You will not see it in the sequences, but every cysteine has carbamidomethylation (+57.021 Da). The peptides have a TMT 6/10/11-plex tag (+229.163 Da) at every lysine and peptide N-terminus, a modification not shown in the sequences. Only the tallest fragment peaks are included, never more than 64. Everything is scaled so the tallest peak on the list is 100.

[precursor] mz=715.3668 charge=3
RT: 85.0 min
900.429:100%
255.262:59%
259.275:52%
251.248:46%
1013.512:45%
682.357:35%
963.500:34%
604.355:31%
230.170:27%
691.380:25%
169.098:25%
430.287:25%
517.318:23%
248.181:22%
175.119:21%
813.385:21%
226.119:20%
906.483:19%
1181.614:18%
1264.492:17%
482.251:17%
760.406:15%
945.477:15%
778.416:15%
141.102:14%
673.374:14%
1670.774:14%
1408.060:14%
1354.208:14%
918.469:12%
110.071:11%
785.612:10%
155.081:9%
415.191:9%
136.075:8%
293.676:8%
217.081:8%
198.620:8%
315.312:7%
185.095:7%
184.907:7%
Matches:
- SLSSSSQGPALSMSGSLYR, probability 99%
Monoisotopic mass: 2143.0782 Da; Precursor mass error: +0.2 ppm; Cleavages seen: 12 of 18; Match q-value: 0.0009; From protein: Keratin, type I cytoskeletal 20 (Krt20, Q9D312); Organism: Mus musculus; Neutral mass: 2143.079 Da
Fragment ions: 136.075: imm(Y), 141.102: int PA-CO, 155.081: int GP, 169.098: int PA, 175.119: y1, 226.119: int GPA, 230.170: tag ion, 430.287: b2, 517.318: b3, 604.355: b4, 673.374: b5-H2O, 682.357: y6, 691.380: b5, 760.406: b6-H2O, 778.416: b6, 813.385: y7, 900.429: y8, 906.483: b7, 945.477: b8-H2O, 963.500: b8, 1013.512: y9, 1181.614: y11

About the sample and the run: This one is from Mus musculus. Sample conditions: material: small intestinal organoids. Enzyme used for proteolysis: trypsin. The mass spectrometer was Orbitrap Exploris 480.